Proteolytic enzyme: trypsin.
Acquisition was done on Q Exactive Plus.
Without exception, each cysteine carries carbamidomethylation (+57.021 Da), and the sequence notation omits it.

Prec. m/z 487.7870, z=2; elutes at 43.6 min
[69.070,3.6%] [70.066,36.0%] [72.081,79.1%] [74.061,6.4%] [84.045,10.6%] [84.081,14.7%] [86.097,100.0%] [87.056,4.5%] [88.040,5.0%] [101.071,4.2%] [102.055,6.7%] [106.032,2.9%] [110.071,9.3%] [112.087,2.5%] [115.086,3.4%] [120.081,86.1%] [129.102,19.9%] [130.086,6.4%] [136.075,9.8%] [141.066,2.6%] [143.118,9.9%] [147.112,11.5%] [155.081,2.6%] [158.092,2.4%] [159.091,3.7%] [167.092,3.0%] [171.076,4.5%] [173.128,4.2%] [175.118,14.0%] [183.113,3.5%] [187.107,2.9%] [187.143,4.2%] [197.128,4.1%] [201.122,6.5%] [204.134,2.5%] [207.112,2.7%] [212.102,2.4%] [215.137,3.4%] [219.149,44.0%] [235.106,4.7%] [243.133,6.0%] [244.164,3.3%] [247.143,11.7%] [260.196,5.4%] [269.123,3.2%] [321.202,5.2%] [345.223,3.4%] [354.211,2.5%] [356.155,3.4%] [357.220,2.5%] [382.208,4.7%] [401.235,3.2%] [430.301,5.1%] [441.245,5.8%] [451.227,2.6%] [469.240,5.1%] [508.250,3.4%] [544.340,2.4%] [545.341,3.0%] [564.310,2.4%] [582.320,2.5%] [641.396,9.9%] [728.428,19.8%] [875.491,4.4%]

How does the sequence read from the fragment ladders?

With a charge of 2+, the precursor at m/z 487.7870 amounts to 973.559 Da as a neutral molecule.

y ladder, starting at 19.018 for water plus a proton, read from the C-terminus:
y1 147.112: +128.094 = K
y2 260.196: +113.084 = L/I
y4 430.301: +170.105 = a gap that may be A + V, or G + L/I (this step gives no order)
y5 544.340: +114.039 = N
y6 641.396: +97.056 = P
y7 728.428: +87.032 = S
y8 875.491: +147.063 = F
The gap from the last y ion to the whole peptide (MH+) is 99.08, which corresponds to V

That gives VFSPN[170.105 Da]LK; these steps do not settle the rest. Leu and Ile weigh the same, so both are written L.

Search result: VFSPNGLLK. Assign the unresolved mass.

The gap of 170.105 is GL, calculated 170.106.
Peptide mass: 973.560 Da (calculated).

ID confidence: confident
Explained peaks: y1 +K (147.112), y2 +L (260.196), y4 +GL (430.301), y5 +N (544.340), y6 +P (641.396), y6²⁺ (321.202), y7 +S (728.428), y8 +F (875.491), b2 +VF (247.143), y1-H2O (129.102), y1-NH3 (130.086), a2 (219.149), internal FS-CO (207.112), internal PN (212.102), internal FS (235.106), internal PNG (269.123), internal SPNG (356.155), internal PNGL (382.208), imm. P (70.066), imm. V (72.081), imm. K-NH3 (84.081), imm. L/I (86.097), imm. N (87.056), imm. F (120.081)